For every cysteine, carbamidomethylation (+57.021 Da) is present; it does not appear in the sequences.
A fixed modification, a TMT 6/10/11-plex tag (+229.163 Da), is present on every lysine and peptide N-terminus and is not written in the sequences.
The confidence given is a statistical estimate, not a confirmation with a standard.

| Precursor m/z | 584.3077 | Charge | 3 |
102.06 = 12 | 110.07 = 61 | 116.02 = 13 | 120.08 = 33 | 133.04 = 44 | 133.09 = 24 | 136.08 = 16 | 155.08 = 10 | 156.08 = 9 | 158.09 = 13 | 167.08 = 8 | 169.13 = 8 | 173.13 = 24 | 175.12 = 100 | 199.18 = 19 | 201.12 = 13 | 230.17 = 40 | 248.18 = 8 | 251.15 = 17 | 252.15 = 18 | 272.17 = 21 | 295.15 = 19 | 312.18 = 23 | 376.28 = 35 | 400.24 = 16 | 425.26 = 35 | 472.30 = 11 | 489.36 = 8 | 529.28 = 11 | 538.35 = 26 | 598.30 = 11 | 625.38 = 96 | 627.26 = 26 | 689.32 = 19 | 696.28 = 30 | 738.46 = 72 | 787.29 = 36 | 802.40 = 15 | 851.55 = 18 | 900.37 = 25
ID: S(ph)TECLLLSLLHR
Probability: 55%
Other possibilities: ST(ph)ECLLLSLLHR (45%)
These differ only in where the modification sits.
Annotation for the leading candidate: y1 at 175.12 | y5 at 625.38 | y6 at 738.46 | immonium H at 110.07 | immonium C(cam) at 133.04 | intact tag at 230.17 | b4 at 787.29 | y3 at 425.26 | b3 at 627.26 | y4 at 538.35 | b5 at 900.37 | LS-CO internal at 173.13 | y2 at 312.18 | y2-NH3 at 295.15 | b4-H3PO4 at 689.32 | y7 at 851.55 | LH internal at 251.15 | b2-H3PO4 at 400.24 | b5-H3PO4 at 802.40 | y1-NH3 at 158.09 | LS internal at 201.12 | immonium E at 102.06 | b3-H3PO4 at 529.28

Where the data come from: Source organism: Homo sapiens. Conditions of this sample: strain: MCF-7; material: cells; mixed conditions: estrogen; estrogen plus rapamycin. Data were collected on Q Exactive.